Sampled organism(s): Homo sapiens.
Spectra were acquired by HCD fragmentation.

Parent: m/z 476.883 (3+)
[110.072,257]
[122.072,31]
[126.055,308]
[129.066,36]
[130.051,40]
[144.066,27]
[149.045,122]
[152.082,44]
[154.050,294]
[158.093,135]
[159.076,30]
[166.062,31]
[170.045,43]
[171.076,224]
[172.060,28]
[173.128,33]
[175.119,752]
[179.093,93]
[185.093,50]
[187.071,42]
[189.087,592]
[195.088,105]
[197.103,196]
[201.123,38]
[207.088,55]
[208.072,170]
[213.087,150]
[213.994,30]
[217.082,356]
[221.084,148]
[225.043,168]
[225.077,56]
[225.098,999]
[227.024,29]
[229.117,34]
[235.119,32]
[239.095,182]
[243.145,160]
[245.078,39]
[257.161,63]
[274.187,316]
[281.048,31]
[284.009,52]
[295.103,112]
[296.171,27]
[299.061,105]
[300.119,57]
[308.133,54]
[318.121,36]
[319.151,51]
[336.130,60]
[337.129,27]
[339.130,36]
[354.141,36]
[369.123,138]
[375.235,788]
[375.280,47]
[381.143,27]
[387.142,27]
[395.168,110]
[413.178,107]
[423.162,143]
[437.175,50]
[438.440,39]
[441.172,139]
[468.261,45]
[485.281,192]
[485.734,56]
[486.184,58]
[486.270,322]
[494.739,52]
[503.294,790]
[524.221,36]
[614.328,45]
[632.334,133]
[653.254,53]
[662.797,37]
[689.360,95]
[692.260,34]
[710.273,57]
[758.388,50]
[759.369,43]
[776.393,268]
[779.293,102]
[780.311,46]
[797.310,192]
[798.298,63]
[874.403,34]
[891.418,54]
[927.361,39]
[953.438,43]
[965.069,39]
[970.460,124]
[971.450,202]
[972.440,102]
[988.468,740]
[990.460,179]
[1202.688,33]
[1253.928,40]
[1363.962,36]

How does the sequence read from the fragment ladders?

Taking the precursor at m/z 476.883 with its charge of 3+, we get a neutral mass of 1427.627 Da.

y series, C-terminal residue first, counted from water plus a proton (19.018):
y1 175.119: +156.101 = R
y2 274.187: +99.068 = V
y3 375.235: +101.048 = T
y4 503.294: +128.059 = Q
y5 632.334: +129.040 = E
y6 689.360: +57.026 = G
y7 776.393: +87.033 = S
y8 891.418: +115.025 = D
y9 988.468: +97.050 = P
The whole peptide (MH+) lies 440.17 above the last y ion, matching a gap, left open

b series, read from the N-terminus, beginning at a proton (1.007):
b2 217.082: +216.075 = possibly D + T, or E + S (order not shown)
b4 441.172: +224.090 = possibly H + S (order not shown)
b6 653.254: +212.082 = possibly D + P (order not shown)
b8 797.310: +144.056 = possibly G + S (order not shown)

That gives [gap 216.075][gap 224.090]PDSGEQTVR; these steps do not settle the rest.

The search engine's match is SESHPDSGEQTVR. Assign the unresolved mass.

SE weighs 216.075, for the gap of 216.075.
SH weighs 224.091, for the gap of 224.090.
Peptide mass: 1427.628 Da (calculated).

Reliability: 99%
Ions assigned: int(SH) (225.098) | y4 (503.294) | y3 (375.235) | y1 (175.119) | y9 (988.468) | a2 (189.087) | b2 (217.082) | y4-NH3 (486.270) | y2 (274.187) | y7 (776.393) | H immonium (110.072) | y9-NH3 (971.450) | int(SH-CO) (197.103) | y4-H2O (485.281) | b8 (797.310) | y4-H2O 2+ (243.145) | int(PD) (213.087) | b4-H2O (423.162) | b4 (441.172) | y1-NH3 (158.093) | y5 (632.334) | y9-H2O (970.460) | a4 (413.178) | b8-H2O (779.293) | y6 (689.360) | y2-NH3 (257.161) | int(ESH-H2O) (336.130) | int(PDSGE) (486.184) | int(PDS) (300.119) | y9-H2O 2+ (485.734) | int(SH-H2O) (207.088) | y8 (891.418) | b6 (653.254) | y9 2+ (494.739) | int(SHPD) (437.175) | int(PD-CO) (185.093) | y5-H2O (614.328) | y7-NH3 (759.369) | int(GE) (187.071) | int(TV) (201.123) | y12-NH3 2+ (662.797) | b6-H2O 2+ (318.121) | int(ESH) (354.141) | int(TV-CO) (173.128) | int(HP) (235.119) | int(GE-CO) (159.076)